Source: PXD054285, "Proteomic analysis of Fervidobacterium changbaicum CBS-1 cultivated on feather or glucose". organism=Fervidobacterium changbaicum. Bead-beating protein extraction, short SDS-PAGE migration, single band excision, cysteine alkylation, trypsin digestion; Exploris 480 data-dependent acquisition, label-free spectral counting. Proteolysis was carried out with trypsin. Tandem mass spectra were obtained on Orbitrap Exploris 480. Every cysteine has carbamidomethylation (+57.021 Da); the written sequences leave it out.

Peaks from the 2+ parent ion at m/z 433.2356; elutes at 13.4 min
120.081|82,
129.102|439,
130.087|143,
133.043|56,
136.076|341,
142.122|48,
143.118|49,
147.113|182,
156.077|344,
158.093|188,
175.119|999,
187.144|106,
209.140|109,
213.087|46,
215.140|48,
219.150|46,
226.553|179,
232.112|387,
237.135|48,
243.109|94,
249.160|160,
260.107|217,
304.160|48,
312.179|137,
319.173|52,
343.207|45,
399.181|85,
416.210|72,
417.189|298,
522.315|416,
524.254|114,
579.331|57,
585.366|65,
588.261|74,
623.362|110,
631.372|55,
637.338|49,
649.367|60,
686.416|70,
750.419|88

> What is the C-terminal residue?
R, that is, arginine.

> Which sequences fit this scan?
GGQTPLHR
Certainty: probable

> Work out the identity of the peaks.
175.119 = y1, 312.179 = y2, 522.315 = y4, 623.362 = y5, 243.109 = b3, 158.093 = y1-NH3

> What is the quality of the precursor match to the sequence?
The calculated m/z equals 433.2356; accordingly, the error equals +0.1 ppm.

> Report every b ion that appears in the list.
b3.

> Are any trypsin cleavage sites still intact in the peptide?
None present.

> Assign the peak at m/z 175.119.
Identity of m/z 175.119: y1 - the last residue (R), charge 1+.